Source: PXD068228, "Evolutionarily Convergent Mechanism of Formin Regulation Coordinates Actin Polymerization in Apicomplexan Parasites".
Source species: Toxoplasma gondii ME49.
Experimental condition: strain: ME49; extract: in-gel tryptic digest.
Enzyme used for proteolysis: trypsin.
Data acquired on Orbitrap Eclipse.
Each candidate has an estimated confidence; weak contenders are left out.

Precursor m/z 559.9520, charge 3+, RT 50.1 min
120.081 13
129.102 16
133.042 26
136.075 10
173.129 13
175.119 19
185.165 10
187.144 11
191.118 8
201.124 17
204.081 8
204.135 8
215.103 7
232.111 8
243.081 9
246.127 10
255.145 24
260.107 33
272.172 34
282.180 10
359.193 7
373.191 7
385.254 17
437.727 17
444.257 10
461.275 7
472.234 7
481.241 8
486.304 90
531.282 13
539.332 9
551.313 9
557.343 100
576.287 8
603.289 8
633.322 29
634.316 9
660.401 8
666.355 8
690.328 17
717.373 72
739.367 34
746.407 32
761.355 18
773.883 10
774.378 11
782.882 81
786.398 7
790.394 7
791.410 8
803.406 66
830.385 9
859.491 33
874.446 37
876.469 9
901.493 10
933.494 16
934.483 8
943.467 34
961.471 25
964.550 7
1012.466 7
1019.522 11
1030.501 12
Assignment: LSSRPFDASC[+57.0215]ATLPR
Estimated confidence: almost certain, 99%
Mods: carbamidomethylation on C10
Elemental formula: C71H116N22O23S
Precursor mass error: +2.2 ppm
Share of listed intensity explained: 63%
Protein match: Kelch repeat and K+ channel tetramerisation domain containing protein (TGME49_262150, S8F4L7)
Residues: 224-238
Protein's organism: Toxoplasma gondii
Observed mass: 1676.834 Da
Order not shown by the fragments: S3-R4, P5-D7
Fragment ions: imm. F = 120.081; imm. C(cam) = 133.042; a2 = 173.129; y1 = 175.119; b2 = 201.124; y2-NH3 = 255.145; y2 = 272.172; y6 2+ = 359.193; y3 = 385.254; b8 2+ = 437.727; b4 = 444.257; b9-H2O 2+ = 472.234; b9 2+ = 481.241; y4 = 486.304; y5-H2O = 539.332; y5 = 557.343; y6 = 717.373; y13 2+ = 739.367; y14-H2O 2+ = 773.883; y14-H2O 2+ M+1 = 774.378; y14 2+ = 782.882; y7-H2O = 786.398; b7 = 803.406; b8 = 874.446; b9-H2O = 943.467; b9 = 961.471